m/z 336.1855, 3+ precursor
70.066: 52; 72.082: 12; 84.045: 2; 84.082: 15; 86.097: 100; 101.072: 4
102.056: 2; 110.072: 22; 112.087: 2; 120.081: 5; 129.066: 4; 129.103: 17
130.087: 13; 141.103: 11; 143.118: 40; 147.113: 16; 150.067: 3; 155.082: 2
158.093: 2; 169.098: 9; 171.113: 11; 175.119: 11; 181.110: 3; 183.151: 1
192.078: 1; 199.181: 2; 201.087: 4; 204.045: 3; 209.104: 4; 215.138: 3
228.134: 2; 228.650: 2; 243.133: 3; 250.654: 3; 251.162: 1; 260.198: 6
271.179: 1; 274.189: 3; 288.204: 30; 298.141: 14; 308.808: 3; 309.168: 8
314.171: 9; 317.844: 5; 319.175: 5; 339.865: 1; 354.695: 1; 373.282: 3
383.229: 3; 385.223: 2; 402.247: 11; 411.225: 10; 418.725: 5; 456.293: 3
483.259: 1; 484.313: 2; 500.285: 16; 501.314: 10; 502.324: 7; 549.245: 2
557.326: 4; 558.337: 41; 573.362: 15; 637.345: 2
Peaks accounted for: 175.119 is y1 +R, 288.204 is y2 +L, 500.285 is y4 +PD, 637.345 is y5 +H, 319.175 is y5++, 354.695 is y6++ +A, 418.725 is y8++ +GA, 171.113 is b2 +GL, 228.134 is b3 +G, 158.093 is y1-NH3, 271.179 is y2-NH3, 385.223 is y3-H2O, 483.259 is y4-NH3, 143.118 is a2, 101.072 is int(GA-CO), 129.066 is int(GA), 181.110 is int(AH-CO), 209.104 is int(AH), 70.066 is immonium P, 86.097 is immonium L/I, 110.072 is immonium H, 112.087 is immonium R-NH3
Assignment: GLGAAHPDLR
Posterior probability: 99%
Modified residues: none
Theoretical neutral mass: 1005.5356 Da
Precursor mass error: -0.9 ppm
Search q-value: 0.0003
From protein: CCAAT/enhancer-binding protein alpha (CEBPA, P49715)
Order taken from the database: G1-L2, P7-D8

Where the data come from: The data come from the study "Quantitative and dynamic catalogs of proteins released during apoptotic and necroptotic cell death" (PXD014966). The material is from Homo sapiens. Experimental condition: time: 7 h; method: label-free. The digesting enzyme was trypsin. The fragments were produced by HCD.